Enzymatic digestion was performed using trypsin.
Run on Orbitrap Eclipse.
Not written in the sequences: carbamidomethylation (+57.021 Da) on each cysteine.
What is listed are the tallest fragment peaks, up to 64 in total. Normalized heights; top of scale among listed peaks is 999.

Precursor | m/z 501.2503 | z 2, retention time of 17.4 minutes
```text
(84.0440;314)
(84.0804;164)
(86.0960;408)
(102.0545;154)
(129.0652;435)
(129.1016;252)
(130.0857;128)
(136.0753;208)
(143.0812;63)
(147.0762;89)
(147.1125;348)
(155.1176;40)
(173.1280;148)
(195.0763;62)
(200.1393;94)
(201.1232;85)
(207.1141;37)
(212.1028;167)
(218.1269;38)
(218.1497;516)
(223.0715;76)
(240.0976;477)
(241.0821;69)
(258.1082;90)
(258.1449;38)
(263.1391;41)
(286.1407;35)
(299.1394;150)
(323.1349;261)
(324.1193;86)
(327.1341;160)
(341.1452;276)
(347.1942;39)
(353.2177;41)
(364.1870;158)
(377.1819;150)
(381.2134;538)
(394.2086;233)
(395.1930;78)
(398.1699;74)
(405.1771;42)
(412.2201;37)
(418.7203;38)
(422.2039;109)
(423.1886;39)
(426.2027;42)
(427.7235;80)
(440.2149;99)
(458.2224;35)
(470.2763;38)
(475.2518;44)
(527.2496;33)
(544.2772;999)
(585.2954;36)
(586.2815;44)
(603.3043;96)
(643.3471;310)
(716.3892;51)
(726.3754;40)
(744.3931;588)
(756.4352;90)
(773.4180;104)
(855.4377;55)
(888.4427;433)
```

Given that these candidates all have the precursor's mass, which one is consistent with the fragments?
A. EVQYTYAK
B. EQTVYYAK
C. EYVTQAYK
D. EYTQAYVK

The answer is B. Matches (b and y ions) = 3 for A, 8 for B, 2 for C and 1 for D.

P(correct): 0.99
Ions assigned:
  147.1125 y(1)
  218.1497 y(2)
  381.2134 y(3)
  544.2772 y(4)
  643.3471 y(5)
  744.3931 y(6)
  258.1082 b(2)
  458.2224 b(4)
  129.1016 y(1)-H2O
  130.0857 y(1)-NH3
  200.1393 y(2)-H2O
  201.1232 y(2)-NH3
  364.1870 y(3)-NH3
  527.2496 y(4)-NH3
  726.3754 y(6)-H2O
  427.7235 y(7)-H2O++
  240.0976 b(2)-H2O
  241.0821 b(2)-NH3
  341.1452 b(3)-H2O
  440.2149 b(4)-H2O
  102.0545 a(1)
  263.1391 internal-VY
  299.1394 internal-YY-CO
  327.1341 internal-YY
  398.1699 internal-YYA
  426.2027 internal-VYY
  84.0440 immonium E-H2O
  84.0804 immonium K-NH3
  136.0753 immonium Y